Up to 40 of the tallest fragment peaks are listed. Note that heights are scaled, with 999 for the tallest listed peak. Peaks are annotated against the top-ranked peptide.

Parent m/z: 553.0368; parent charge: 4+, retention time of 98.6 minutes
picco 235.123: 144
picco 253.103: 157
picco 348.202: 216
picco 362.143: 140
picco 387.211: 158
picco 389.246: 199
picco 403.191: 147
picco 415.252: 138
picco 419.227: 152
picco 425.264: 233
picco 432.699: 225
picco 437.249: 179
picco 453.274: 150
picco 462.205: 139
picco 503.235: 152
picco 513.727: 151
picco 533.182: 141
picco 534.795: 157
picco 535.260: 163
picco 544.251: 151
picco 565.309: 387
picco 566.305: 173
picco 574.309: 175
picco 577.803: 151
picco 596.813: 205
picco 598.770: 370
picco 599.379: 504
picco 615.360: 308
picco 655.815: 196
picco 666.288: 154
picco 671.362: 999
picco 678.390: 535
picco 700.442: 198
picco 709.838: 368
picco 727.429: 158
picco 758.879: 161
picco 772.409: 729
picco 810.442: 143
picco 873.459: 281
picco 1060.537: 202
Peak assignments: 437.249: y_3+, 574.309: y_4+, 671.362: y_5+, 772.409: y_6+, 873.459: y_7+, 577.803: y_10++, 565.309: b_5+, 678.390: b_6+
Proposed sequence: NSLHLLM[+15.9949]ETLN[-17.0265]ATTPHYVR, moderate, 70%
Observed mass: 2208.118 Da

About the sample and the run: The sample was obtained from Homo sapiens. Sample conditions: material: cerebral cortex; clinical group: chronic traumatic encephalopathy; extract: sarkosyl-insoluble fraction. Enzymatic digestion was performed using trypsin. What were the spectra measured on? timsTOF Pro.